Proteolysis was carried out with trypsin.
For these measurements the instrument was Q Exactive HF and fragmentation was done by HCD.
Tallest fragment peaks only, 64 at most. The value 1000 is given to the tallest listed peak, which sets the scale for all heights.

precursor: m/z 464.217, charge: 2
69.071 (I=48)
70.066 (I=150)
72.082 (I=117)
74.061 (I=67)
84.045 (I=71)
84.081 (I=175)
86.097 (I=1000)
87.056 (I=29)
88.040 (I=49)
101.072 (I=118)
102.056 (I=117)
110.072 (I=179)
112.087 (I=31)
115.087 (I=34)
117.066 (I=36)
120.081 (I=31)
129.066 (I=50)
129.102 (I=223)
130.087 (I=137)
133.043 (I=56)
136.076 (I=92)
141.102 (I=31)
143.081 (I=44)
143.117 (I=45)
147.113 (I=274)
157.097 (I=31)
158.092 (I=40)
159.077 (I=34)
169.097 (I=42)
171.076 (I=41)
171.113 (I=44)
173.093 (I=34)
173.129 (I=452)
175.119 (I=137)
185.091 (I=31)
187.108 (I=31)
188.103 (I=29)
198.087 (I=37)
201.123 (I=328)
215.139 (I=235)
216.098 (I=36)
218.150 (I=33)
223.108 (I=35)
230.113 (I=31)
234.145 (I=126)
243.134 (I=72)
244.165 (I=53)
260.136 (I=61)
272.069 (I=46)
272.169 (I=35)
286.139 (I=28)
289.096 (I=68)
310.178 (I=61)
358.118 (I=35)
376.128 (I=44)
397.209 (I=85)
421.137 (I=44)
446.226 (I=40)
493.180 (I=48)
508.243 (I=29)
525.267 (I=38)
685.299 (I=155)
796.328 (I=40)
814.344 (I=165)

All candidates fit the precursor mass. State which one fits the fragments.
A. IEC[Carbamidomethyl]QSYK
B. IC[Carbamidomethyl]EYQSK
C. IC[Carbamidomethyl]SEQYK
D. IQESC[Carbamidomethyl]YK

A; IEC[Carbamidomethyl]QSYK.

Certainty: very strong
Fragment annotation:
imm E-H2O: 84.05
imm K-NH3: 84.08
imm L/I: 86.10
imm Q: 101.07
imm E: 102.06
y1-H2O: 129.10
y1-NH3: 130.09
imm C(cam): 133.04
imm Y: 136.08
y1: 147.11
a2: 215.14
b2: 243.13
y2: 310.18
C[Carbamidomethyl]QS-H2O internal: 358.12
C[Carbamidomethyl]QS internal: 376.13
y3: 397.21
y4-NH3: 508.24
y4: 525.27
y5: 685.30
y6-H2O: 796.33
y6: 814.34